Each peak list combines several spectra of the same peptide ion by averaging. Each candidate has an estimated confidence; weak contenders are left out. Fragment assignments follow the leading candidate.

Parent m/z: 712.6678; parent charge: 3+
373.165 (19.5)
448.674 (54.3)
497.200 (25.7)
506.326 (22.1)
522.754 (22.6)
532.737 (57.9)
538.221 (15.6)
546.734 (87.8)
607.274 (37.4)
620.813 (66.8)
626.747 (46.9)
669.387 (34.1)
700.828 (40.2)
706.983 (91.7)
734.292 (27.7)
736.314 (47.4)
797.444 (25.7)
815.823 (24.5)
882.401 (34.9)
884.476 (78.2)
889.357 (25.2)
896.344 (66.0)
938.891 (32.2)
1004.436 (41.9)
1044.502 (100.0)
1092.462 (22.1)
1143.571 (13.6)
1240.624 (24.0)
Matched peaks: 506.326 = y4 | 669.387 = y5 | 797.444 = y6 | 884.476 = y7 | 1044.502 = y8 | 522.754 = y8^2 | 1143.571 = y9 | 1240.624 = y10 | 620.813 = y10^2 | 700.828 = y11^2 | 882.401 = y14^2 | 1004.436 = y16^2 | 373.165 = b3 | 607.274 = b5 | 736.314 = b6 | 896.344 = b7 | 448.674 = b7^2 | 497.200 = b8^2 | 1092.462 = b9 | 546.734 = b9^2 | 626.747 = b10^2 | 734.292 = b12^2 | 815.823 = b13^2 | 889.357 = b14^2 | 938.891 = b15^2 | 538.221 = b9-17^2 | 706.983 = precursor-17^3
ID: KDEPHEC[Carbamidomethyl]PVC[Carbamidomethyl]SQYFVLK [99%]
PTMs: carbamidomethylation on C7 and carbamidomethylation on C10
Formula: C94H142N24O29S2
Calculated monoisotopic mass: 2134.9816 Da
Explained intensity: 95%
Backbone bonds with an ion: 13 of 16

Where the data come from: Taxonomy: Zea mays. Fragmentation by CID.